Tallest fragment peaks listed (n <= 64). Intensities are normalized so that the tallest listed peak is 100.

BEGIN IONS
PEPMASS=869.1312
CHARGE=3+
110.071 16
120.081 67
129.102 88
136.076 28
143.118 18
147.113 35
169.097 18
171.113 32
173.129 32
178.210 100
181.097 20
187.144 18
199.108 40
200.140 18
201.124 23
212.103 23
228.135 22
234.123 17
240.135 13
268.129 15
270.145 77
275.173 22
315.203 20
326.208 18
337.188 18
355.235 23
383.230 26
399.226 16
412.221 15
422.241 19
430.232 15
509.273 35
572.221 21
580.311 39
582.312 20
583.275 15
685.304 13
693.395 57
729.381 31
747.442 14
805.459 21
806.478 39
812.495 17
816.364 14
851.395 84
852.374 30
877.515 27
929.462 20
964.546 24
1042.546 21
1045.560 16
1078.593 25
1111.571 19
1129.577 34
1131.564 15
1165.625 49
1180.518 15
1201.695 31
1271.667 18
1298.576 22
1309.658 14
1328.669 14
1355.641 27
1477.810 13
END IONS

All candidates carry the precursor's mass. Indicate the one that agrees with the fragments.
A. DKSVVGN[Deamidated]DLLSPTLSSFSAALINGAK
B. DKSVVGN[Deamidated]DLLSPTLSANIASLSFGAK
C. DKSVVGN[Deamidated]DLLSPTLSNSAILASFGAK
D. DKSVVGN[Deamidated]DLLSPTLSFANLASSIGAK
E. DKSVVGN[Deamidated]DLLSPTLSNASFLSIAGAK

C
Per candidate, the matched b and y ions number 9 for A, 11 for B, 15 for C, 9 for D and 11 for E.

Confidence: 0.99
Fragment annotation: 120.081 is imm F; 129.102 is y1-H2O+; 147.113 is y1+; 200.140 is y2-H2O+; 201.124 is y2-NH3+; 275.173 is y3+; 315.203 is int(KSV); 399.226 is int(LSPT); 412.221 is b4-H2O+; 422.241 is y4+; 430.232 is b4+; 509.273 is y5+; 580.311 is y6+; 693.395 is y7+; 806.478 is y8+; 877.515 is y9+; 929.462 is b9+; 964.546 is y10+; 1042.546 is b10+; 1078.593 is y11+; 1111.571 is b11-H2O+; 1129.577 is b11+; 1165.625 is y12+; 1309.658 is b13-H2O+